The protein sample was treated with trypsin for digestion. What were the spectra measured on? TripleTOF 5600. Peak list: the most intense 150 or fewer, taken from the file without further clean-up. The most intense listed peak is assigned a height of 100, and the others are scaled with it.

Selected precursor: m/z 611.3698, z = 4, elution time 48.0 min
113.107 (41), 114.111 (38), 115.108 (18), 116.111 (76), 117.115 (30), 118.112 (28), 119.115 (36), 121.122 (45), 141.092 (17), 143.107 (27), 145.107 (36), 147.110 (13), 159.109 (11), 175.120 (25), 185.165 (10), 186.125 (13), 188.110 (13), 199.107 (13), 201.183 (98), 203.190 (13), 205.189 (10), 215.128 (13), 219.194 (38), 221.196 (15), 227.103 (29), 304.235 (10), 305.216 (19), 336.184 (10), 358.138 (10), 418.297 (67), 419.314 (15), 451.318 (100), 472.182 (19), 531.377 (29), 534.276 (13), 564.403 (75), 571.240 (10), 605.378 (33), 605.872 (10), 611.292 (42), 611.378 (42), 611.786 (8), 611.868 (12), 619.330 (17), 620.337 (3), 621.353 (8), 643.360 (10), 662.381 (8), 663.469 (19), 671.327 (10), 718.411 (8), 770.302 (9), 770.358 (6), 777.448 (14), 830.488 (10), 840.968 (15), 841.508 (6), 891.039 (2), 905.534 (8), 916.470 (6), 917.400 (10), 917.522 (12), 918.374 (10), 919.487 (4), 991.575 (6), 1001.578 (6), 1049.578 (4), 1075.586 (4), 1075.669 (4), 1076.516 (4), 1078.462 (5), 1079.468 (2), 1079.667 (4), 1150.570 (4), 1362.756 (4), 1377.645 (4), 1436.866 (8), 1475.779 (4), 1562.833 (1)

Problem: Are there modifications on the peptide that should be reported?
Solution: Yes, an iTRAQ 8-plex tag on the N-terminus, an iTRAQ 8-plex tag on K5 and an iTRAQ 8-plex tag on K13.

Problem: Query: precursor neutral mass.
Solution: 2441.450 Da, obtained as 4 × (m/z − 1.00728).

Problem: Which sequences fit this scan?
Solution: (+304.21)-ILMDK(+304.21)PEMNVVLK(+304.21)
Confidence: secure

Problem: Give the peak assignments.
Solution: y1 = 451.32, y2 = 564.40, y3 = 663.47, b1 = 418.30, b2 = 531.38, b4 = 777.45, b5^2 = 605.38, b9^2 = 840.97, reporter = 113.11, reporter = 114.11, reporter = 115.11, reporter = 116.11, reporter = 117.12, reporter = 118.11, reporter = 119.12, reporter = 121.12

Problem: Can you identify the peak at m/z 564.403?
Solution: Peak at m/z 564.403, assigned y2: the last 2 residues (LK), charge 1+.

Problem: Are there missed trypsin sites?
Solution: No.